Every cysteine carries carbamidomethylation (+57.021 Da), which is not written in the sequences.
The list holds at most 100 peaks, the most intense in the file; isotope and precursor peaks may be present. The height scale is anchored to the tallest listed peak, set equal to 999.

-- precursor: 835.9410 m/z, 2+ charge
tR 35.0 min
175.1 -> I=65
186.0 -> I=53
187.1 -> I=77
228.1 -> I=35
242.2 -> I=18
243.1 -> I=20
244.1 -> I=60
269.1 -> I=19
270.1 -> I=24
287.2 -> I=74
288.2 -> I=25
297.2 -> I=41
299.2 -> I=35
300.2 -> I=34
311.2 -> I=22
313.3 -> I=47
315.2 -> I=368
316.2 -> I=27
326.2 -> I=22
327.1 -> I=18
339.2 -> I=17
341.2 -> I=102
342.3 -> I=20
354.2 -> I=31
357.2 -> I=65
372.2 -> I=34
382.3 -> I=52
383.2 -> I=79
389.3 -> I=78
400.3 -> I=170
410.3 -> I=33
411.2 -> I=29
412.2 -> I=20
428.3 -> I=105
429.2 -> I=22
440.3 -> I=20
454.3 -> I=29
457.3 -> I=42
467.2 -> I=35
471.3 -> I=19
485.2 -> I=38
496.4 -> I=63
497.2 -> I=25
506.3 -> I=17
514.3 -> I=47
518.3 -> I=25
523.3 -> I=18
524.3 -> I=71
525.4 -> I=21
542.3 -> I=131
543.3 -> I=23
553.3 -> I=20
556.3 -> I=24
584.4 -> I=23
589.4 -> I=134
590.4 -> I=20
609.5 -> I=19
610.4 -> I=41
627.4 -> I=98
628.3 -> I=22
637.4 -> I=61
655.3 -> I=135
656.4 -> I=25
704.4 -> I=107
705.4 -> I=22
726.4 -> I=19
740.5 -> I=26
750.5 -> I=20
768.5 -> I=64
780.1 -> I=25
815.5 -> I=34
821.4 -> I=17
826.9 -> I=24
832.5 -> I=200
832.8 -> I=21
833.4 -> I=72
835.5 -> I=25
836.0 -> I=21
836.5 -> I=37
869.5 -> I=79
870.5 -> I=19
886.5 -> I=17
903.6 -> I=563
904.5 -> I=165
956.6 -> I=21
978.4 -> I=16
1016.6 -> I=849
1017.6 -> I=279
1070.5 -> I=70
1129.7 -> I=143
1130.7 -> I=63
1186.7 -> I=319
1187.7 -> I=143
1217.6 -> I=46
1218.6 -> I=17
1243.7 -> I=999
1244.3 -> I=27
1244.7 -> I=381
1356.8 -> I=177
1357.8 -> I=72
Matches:
1. AGGEIGGIIAQDAETIR 0.99
PTMs: none
Explained intensity: 73%
Cleavages seen: 12 of 16
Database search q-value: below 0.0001
Protein: 3-dehydroquinate synthase (aroB', A9A235)
Position in protein: 293-309
Observed mass: 1669.867 Da
Order taken from the database: A1-E4, T15-I16
Annotated peaks:
175.1: y1
389.3: y3
518.3: y4
589.4: y5
704.4: y6
832.5: y7
903.6: y8
1016.6: y9
1129.7: y10
1186.7: y11
1243.7: y12
1356.8: y13
315.2: b4
428.3: b5
485.2: b6
542.3: b7
655.3: b8
768.5: b9
372.2: y3-NH3
815.5: y7-NH3
297.2: b4-H2O
410.3: b5-H2O
467.2: b6-H2O
524.3: b7-H2O
637.4: b8-H2O
750.5: b9-H2O
287.2: a4
400.3: a5
457.3: a6
514.3: a7
627.4: a8
740.5: a9
429.2: b5 iso1
525.4: b7-H2O iso1
543.3: b7 iso1
590.4: y5 iso1
656.4: b8 iso1
705.4: y6 iso1
904.5: y8 iso1
1017.6: y9 iso1
1130.7: y10 iso1
1187.7: y11 iso1
1357.8: y13 iso1

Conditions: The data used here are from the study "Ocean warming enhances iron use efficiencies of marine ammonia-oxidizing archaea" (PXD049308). The origin of the sample is Nitrosopumilus maritimus SCM1. Experimental condition: strain: SCM1; material: whole cells; medium: trace metal clean medium with 1 mM ammonia. Proteins were proteolysed with trypsin. Analysis was carried out on Orbitrap Fusion. Fragment masses are of low resolution, good to about 0.5 m/z.